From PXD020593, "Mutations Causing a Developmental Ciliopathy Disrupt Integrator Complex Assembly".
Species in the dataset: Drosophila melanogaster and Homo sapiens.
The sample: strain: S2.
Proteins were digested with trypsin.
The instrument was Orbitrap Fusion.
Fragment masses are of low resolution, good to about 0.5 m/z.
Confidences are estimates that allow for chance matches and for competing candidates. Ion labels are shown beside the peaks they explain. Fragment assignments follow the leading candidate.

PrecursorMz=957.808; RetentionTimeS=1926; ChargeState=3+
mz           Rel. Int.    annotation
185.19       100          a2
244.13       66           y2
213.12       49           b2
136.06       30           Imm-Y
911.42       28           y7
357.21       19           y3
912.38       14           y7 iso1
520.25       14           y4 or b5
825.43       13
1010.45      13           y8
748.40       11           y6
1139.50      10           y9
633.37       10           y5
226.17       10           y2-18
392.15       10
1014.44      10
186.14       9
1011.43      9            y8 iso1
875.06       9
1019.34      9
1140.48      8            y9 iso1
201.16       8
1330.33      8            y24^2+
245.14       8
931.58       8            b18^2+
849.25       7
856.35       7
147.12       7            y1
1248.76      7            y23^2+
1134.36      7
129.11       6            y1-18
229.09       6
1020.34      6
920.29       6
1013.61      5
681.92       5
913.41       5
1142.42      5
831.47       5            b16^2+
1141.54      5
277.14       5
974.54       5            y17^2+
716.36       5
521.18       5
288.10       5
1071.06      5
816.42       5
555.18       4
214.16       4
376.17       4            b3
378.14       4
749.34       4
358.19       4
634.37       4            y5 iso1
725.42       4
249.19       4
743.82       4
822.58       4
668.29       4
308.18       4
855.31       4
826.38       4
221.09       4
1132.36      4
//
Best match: VIYGSAEGFHAVDLDSAEVYDIYLPK
Confidence: 0.99
Modified residues: none; Calculated monoisotopic mass: 2870.4014 Da; Share of listed intensity explained: 66%; Backbone bonds with an ion: 12 of 25; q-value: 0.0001; Source protein: non-specific serine/threonine protein kinase (msn, Q9W002); Position in protein: 1351-1376; Organism: Drosophila melanogaster; Neutral mass: 2870.402 Da; Order not fixed by the main ion series: V1-I2, G4-F9, H10-S16, I22-Y23